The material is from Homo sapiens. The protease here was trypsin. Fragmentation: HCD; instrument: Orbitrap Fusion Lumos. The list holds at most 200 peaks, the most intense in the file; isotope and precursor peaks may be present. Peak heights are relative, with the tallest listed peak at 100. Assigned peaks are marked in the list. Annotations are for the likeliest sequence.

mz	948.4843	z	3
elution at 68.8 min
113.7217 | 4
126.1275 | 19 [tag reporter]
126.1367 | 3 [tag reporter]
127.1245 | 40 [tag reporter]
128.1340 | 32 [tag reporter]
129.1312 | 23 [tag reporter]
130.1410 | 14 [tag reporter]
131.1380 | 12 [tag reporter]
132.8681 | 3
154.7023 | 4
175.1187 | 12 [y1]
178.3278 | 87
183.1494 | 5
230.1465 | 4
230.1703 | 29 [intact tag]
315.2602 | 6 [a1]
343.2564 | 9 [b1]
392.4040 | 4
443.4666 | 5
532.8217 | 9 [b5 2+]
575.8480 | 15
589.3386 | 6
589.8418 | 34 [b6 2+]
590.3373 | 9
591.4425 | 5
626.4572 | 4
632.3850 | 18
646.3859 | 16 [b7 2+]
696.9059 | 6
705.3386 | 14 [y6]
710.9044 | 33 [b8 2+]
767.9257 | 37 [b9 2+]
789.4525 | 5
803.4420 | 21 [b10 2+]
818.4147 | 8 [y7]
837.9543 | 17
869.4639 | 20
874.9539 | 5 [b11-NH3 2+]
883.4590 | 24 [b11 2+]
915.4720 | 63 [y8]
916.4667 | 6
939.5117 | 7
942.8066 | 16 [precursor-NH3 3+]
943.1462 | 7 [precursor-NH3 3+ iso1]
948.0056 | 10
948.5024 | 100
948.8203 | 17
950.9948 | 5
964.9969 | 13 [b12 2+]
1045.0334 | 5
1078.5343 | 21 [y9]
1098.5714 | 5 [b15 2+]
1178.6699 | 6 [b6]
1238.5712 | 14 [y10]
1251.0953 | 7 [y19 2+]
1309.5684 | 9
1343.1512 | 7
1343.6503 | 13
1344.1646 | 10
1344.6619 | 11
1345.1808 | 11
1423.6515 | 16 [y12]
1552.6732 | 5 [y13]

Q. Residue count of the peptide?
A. Length: 20 residues.

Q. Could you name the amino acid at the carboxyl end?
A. Arginine, written R.

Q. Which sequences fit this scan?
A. [TMT6plex]-IFK[TMT6plex]GC[Carbamidomethyl]NIENAC[Carbamidomethyl]YPLGIC[Carbamidomethyl]AER
ID confidence: 0.99
Next best: nothing close

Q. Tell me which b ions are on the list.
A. b1, b5, b6, b7, b8, b9, b10, b11, b12 and b15.

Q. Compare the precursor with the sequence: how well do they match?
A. The mass error is -0.8 ppm, as the calculated m/z is 948.4851.